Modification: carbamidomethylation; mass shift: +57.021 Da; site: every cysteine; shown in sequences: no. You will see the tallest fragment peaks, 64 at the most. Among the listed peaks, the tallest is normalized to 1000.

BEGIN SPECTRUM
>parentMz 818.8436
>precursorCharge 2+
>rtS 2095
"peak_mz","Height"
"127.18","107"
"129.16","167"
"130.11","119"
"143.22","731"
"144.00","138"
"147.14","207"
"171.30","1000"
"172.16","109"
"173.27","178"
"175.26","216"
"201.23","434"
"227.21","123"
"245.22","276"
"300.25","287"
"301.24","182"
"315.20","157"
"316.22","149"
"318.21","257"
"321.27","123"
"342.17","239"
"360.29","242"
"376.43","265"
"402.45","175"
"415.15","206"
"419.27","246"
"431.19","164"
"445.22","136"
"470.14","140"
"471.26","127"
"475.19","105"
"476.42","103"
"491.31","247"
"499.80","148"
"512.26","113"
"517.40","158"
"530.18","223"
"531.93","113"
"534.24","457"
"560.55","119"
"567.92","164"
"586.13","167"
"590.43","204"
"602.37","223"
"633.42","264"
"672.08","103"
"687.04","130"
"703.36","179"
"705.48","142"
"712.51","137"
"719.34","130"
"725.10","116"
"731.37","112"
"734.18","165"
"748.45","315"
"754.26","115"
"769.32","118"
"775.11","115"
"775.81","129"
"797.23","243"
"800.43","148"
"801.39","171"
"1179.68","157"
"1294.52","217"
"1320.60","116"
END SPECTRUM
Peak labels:
mz,ion
129.16,y1-H2O
143.22,a2
147.14,y1
171.30,b2
300.25,b3 or y2-H2O
318.21,y2
415.15,b4
419.27,y3
512.26,b5-H2O
530.18,b5
534.24,y4
633.42,y5
731.37,y6-NH3
748.45,y6
769.32,y13^2
Peptide matches:
- VAEDDEDDDVDTK(+43.01)K	0.90
Chemical formula: C64H101N17O33 | Calculated monoisotopic mass: 1635.6748 Da | Precursor error: -1.3 ppm | Matched intensity: 37% | Bonds covered: 10 of 13 | Precursor neutral mass: 1635.673 Da

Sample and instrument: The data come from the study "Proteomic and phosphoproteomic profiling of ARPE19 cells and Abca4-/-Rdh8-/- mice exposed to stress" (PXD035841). The study covers Homo sapiens and Mus musculus. Experimental condition: genotype: Abca4-/-Rdh8-/- double knockout; material: retina. Peptides were generated by digestion with trypsin. Peptides were fragmented with HCD and the spectra were recorded on Orbitrap Fusion Lumos. MS2 resolution: low (0.5 m/z tolerance).